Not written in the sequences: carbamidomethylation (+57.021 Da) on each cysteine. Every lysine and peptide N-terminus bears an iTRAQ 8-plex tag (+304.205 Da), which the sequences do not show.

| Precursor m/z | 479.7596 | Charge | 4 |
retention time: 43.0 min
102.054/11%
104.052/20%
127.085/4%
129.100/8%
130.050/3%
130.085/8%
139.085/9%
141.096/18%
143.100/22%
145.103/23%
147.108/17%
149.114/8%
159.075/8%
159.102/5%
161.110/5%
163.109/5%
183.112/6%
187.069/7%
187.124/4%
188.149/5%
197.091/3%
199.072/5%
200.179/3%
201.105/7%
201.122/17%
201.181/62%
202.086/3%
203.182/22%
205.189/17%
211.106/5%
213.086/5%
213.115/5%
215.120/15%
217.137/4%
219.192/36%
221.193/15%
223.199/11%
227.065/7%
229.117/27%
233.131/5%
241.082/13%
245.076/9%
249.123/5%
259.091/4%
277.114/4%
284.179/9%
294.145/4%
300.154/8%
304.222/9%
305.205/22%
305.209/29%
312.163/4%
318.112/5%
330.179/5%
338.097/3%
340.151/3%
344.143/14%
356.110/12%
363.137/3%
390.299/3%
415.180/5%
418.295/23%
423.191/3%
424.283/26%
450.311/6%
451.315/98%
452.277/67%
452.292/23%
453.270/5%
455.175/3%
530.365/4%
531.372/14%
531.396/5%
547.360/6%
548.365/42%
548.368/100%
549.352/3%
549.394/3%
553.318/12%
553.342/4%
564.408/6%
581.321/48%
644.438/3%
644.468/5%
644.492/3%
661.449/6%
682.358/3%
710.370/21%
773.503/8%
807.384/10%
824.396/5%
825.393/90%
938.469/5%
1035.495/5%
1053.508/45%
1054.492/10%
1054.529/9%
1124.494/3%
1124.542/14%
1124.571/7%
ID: FEEDLDAMLPK
Conf.: very strong, 99%
Runners-up: none close
Elemental formula: C72[13C]14H138N18[15N]2O26S | Monoisotopic mass: 1915.0222 Da | Matched intensity: 53% | Bond coverage: 10 of 10 | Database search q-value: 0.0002 | Protein: Formate dehydrogenase, mitochondrial (Ahy_A05g022553, A0A444Z225) | Location: 242-252 | Organism: Arachis hypogaea
What each peak is: 102.05 = immonium E, 104.05 = immonium M, 159.08 = internal DA-CO, 187.07 = internal DA, 201.12 = internal DL-CO, 227.07 = internal ED-H2O, 229.12 = internal DL, 241.08 = internal EE-H2O, 245.08 = internal ED, 259.09 = internal EE, 300.15 = internal LDA, 305.21 = intact tag, 318.11 = internal DAM, 344.14 = internal DLD, 415.18 = internal DLDA, 424.28 = a1, 451.32 = y1, 452.28 = b1, 548.37 = y2, 553.32 = a2, 581.32 = b2, 644.44 = y3-NH3, 661.45 = y3, 682.36 = a3, 710.37 = b3, 807.38 = b4-H2O, 825.39 = b4, 938.47 = b5, 1035.50 = b6-H2O, 1053.51 = b6, 1124.54 = b7

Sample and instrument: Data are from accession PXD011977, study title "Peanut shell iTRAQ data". The biological material was derived from Arachis hypogaea. The sample: run type: fraction series; material: shell; extract: high-pH reversed-phase peptide fraction; itraq channels: mixed treatment conditions. Digest: trypsin. Instrument = TripleTOF 5600.